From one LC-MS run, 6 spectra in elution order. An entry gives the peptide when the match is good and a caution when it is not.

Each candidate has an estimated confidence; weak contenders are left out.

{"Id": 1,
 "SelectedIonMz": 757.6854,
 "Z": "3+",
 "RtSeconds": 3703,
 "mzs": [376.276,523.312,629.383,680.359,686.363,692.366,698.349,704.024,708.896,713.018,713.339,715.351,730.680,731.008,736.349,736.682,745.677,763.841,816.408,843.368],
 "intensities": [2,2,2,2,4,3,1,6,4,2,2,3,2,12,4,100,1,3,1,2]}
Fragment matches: no ion series assigned
Sequence: none found
Neutral mass: 2270.034 Da

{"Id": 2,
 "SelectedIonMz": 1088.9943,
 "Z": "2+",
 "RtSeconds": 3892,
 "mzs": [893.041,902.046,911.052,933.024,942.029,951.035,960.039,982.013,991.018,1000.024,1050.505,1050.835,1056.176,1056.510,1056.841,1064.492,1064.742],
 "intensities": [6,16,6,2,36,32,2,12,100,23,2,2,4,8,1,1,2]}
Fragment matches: no ion series assigned
Sequence: [+229.1629]-S[+79.9663]K[+229.1629]LS[+79.9663]RNYS[+79.9663]S[+79.9663]K[+229.1629]
Probability correct: 35%
Not ruled out: [+229.1629]-S[+79.9663]K[+229.1629]LS[+79.9663]RNY[+79.9663]S[+79.9663]SK[+229.1629], probability 5%; [+229.1629]-S[+79.9663]K[+229.1629]LSRNY[+79.9663]S[+79.9663]S[+79.9663]K[+229.1629], probability 5%; [+229.1629]-SK[+229.1629]LS[+79.9663]RNY[+79.9663]S[+79.9663]S[+79.9663]K[+229.1629], probability 5%
These differ only in where the modification sits.
Neutral mass: 2175.974 Da

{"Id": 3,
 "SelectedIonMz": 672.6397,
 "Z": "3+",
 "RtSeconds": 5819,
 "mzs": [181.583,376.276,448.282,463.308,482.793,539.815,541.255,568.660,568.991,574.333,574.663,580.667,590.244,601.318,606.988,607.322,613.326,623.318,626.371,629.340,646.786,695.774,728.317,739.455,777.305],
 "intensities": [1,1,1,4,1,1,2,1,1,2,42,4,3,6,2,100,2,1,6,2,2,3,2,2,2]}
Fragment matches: 376.276 y1, 448.282 y5 2+, 463.308 y2, 482.793 y6-H3PO4 2+, 539.815 y7-H3PO4 2+, 590.244 b7-H3PO4 2+, 623.318 y8-H3PO4 2+, 626.371 y3, 646.786 b8-H3PO4 2+, 695.774 b8 2+, 728.317 b9-H3PO4 2+, 739.455 y4, 777.305 b9 2+
Sequence: [+229.1629]-YLS[+79.9663]S[+79.9663]NS[+79.9663]RLYSK[+229.1629]
Probability correct: 70%
Not ruled out: [+229.1629]-Y[+79.9663]LSS[+79.9663]NS[+79.9663]RLYSK[+229.1629], probability 20%
These differ only in where the modification sits.
Species: Plasmodium falciparum; Neutral mass: 2014.897 Da

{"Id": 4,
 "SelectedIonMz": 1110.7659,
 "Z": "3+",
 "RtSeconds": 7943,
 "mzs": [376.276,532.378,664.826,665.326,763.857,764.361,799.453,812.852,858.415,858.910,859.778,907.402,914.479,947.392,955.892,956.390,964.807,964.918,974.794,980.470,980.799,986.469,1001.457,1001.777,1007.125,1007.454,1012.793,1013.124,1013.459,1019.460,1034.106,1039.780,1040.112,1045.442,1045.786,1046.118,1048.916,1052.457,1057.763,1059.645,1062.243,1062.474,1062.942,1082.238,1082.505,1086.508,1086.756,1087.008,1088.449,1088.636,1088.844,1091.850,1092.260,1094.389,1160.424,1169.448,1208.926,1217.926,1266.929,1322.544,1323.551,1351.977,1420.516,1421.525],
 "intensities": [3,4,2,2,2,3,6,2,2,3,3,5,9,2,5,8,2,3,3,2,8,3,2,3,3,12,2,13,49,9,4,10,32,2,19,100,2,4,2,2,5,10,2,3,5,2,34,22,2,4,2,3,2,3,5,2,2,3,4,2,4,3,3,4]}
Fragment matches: 376.276 y1, 532.378 y2, 664.826 y8 2+, 665.326 y8 2+ isotope, 763.857 y10-H3PO4 2+, 764.361 y10-H3PO4 2+ isotope, 799.453 b5, 812.852 y10 2+, 914.479 b6, 955.892 y13 2+, 956.390 y13 2+ isotope, 1208.926 y17 2+, 1322.544 b10-H3PO4, 1420.516 b10, 1421.525 b10 isotope
Sequence: [+229.1629]-NILNDDGS[+79.9663]S[+79.9663]DGNDT[+79.9663]DVHS[+79.9663]MFDRK[+229.1629]
Probability correct: 80%
Neutral mass: 3329.276 Da

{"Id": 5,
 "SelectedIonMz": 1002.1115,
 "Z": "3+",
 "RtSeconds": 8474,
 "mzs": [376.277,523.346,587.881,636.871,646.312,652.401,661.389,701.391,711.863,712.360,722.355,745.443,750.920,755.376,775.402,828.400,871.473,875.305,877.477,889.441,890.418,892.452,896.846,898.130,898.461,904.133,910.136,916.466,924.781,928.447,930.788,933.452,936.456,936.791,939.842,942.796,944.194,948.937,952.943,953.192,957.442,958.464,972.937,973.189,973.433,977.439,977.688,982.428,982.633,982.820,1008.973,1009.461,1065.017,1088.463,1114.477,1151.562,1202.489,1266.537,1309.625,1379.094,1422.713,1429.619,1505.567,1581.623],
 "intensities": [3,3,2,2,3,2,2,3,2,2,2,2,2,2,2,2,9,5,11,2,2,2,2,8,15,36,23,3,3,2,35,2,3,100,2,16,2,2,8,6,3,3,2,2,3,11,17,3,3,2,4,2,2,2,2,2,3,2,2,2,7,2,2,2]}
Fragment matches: 376.277 y1, 523.346 y2, 587.881 y8-H3PO4 2+, 636.871 y8 2+, 652.401 y9-H3PO4 2+, 701.391 y9 2+, 750.920 y10 2+, 775.402 b4, 889.441 b5, 958.464 b6-H3PO4, 1009.461 y14-H3PO4 2+, 1114.477 b15 2+, 1505.567 b10-H3PO4
Sequence: [+229.1629]-MREENS[+79.9663]S[+79.9663]NS[+79.9663]VEIIRLS[+79.9663]SFK[+229.1629]
Probability correct: 45%
Not ruled out: [+229.1629]-MREENS[+79.9663]S[+79.9663]NS[+79.9663]VEIIRLSS[+79.9663]FK[+229.1629], probability 40%
These differ only in where the modification sits.
Species: Plasmodium falciparum; Neutral mass: 3003.313 Da

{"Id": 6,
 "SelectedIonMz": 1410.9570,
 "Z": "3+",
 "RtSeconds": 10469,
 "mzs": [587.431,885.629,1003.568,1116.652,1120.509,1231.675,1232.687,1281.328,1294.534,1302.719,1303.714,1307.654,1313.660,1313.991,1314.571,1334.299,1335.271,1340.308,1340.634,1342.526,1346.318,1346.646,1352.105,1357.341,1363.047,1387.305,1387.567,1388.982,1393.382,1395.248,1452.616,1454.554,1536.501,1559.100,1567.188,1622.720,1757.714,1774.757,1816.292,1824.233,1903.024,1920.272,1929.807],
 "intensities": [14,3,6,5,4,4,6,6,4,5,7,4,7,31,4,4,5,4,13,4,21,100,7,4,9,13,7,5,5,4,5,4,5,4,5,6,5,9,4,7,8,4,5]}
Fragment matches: 587.431 b1, 1003.568 y6, 1116.652 y7, 1231.675 y8, 1302.719 y9, 1303.714 y9 isotope
Sequence: [+229.1629]-K[+229.1629]PLS[+79.9663]IEESFENS[+79.9663]EES[+79.9663]EES[+79.9663]VADIQQLEEK[+229.1629]
Probability correct: 10%
Not ruled out: [+229.1629]-K[+229.1629]PLS[+79.9663]IEES[+79.9663]FENS[+79.9663]EESEES[+79.9663]VADIQQLEEK[+229.1629], probability 10%; [+229.1629]-K[+229.1629]PLSIEES[+79.9663]FENS[+79.9663]EES[+79.9663]EES[+79.9663]VADIQQLEEK[+229.1629], probability 10%; [+229.1629]-K[+229.1629]PLS[+79.9663]IEES[+79.9663]FENSEES[+79.9663]EES[+79.9663]VADIQQLEEK[+229.1629], probability 10%
These differ only in where the modification sits.
Neutral mass: 4229.849 Da

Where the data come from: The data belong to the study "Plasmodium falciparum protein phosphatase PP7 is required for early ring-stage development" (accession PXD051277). Origin (species): Plasmodium falciparum 3D7. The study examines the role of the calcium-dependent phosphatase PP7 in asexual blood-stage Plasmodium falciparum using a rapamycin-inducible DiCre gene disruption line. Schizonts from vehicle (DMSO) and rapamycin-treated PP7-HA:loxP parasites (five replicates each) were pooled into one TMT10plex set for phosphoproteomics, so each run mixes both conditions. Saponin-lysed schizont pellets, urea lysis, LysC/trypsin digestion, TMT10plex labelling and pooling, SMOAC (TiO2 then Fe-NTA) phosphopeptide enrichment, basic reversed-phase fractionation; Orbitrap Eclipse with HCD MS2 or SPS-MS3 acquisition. Sample details: strain: 3D7 DiCre PP7-HA:loxP; material: schizonts (saponin-lysed parasite pellet); medium: RPMI 1640 with Albumax II in human erythrocytes; extract: SMOAC phosphopeptide enrichment, basic reversed-phase fractionation; tmt channels: vehicle (DMSO) vs rapamycin-induced PP7 disruption, 5 each; fraction: fraction 4. Proteins were subjected to digestion with trypsin. Fragment spectra were generated by CID and measured on Orbitrap Eclipse.